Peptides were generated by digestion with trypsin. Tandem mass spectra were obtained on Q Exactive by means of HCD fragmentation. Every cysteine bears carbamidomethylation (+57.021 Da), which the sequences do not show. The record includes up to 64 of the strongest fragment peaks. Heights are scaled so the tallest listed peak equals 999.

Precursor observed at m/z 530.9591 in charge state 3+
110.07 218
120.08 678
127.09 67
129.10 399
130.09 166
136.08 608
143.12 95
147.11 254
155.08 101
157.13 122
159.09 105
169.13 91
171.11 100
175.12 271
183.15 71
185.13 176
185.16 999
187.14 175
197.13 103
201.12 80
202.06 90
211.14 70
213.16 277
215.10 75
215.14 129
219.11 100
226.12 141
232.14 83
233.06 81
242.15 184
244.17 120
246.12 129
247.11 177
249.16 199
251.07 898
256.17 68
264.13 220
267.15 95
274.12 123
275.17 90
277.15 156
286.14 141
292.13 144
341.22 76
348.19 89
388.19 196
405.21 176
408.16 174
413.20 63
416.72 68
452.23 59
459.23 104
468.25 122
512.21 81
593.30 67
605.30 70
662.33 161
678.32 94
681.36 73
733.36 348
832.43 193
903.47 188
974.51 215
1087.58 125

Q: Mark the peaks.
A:
ion	m/z
y1+ +K	147.11
y4+ +SYA	468.25
y5+ +H	605.30
y6+ +G	662.33
y7+ +A	733.36
y8+ +V	832.43
y8++	416.72
y9+ +A	903.47
y9++	452.23
y10+ +A	974.51
y11+ +L	1087.58
b2+ +VI	213.16
b3+ +Q	341.22
y1-H2O+	129.10
y1-NH3+	130.09
y2-NH3+	201.12
y13-NH3++	681.36
a2+	185.16
AAV internal	242.15
LAA internal	256.17
YLA internal	348.19
IQY internal	405.21
immonium H	110.07
immonium Y	136.08

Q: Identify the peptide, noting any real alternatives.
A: VIQYLAAVAGHSYAK [99%]

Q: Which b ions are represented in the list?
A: b2 and b3.

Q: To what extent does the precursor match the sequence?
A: Calculated m/z 530.9595 implies an error of -0.7 ppm.

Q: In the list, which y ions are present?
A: y1, y4, y5, y6, y7, y8, y9, y10 and y11.

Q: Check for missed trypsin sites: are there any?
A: It has none.